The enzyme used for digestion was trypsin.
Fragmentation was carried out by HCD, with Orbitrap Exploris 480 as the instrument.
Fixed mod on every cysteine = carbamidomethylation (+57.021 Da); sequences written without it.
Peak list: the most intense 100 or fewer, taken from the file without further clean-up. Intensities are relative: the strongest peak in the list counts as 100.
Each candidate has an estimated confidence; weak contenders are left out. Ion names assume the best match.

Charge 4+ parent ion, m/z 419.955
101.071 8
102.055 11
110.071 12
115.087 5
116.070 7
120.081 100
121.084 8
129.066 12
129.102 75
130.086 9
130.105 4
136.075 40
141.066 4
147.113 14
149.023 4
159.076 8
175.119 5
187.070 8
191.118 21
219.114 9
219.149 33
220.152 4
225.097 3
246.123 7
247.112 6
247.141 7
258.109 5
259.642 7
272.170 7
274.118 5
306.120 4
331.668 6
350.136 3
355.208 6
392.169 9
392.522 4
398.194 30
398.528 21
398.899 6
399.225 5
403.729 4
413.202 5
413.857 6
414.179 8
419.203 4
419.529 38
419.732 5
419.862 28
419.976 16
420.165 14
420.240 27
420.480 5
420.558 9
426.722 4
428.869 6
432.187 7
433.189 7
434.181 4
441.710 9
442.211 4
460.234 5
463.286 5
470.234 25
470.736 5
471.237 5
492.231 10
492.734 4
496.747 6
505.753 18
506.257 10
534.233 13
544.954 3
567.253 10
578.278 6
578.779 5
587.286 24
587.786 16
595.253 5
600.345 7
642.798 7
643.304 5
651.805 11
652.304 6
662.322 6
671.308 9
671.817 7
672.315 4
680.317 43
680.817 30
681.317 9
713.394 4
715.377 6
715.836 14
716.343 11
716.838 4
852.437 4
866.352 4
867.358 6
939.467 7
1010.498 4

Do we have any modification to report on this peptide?
No modification to report.

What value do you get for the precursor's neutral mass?
M = (m/z − 1.00728) × 4 = 1675.791 Da.

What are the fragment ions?
101.071: int(AG-CO), 102.055: immonium E, 110.071: immonium H, 120.081: immonium F, 121.084: immonium F 13C, 129.066: int(AG), 129.102: y1-H2O, 130.086: y1-NH3, 130.105: y1-H2O 13C, 136.075: immonium Y, 141.066: int(AS-H2O), 147.113: y1, 159.076: int(AS), 187.070: int(GE), 191.118: int(FA-CO), 219.114: int(FA), 219.149: a2, 220.152: a2 13C, 225.097: int(SH), 247.141: b2, 258.109: int(AGE), 350.136: int(GEY), 426.722: y7++, 463.286: y4, 470.234: y8++, 470.736: y8++ 13C, 471.237: y8++ 13C2, 496.747: y9-H2O++, 505.753: y9++, 506.257: y9++ 13C, 578.278: y10-H2O++, 578.779: y10-H2O++ 13C, 587.286: y10++, 587.786: y10++ 13C, 600.345: y5, 642.798: y11-H2O++, 643.304: y11-H2O++ 13C, 651.805: y11++, 652.304: y11++ 13C, 671.308: y12-H2O++, 680.317: y12++, 680.817: y12++ 13C, 681.317: y12++ 13C2, 715.377: y6, 715.836: y13++, 716.343: y13++ 13C, 716.838: y13++ 13C2, 852.437: y7, 939.467: y8, 1010.498: y9

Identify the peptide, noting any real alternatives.
  VFAGEYASHDHSTKK [near certain]

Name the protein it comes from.
non-reducing end alpha-L-arabinofuranosidase (BILFYP9_02703, A0A6N2VLK6, Bacteroides intestinalis), residues 448 to 462 (other genes whose proteins hold it: 7).

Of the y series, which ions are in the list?
y1, y4, y5, y6, y7, y8, y9, y10, y11, y12 and y13.

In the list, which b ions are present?
b2.

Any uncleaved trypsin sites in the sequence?
Missed cleavages: 1; C-terminal to K14.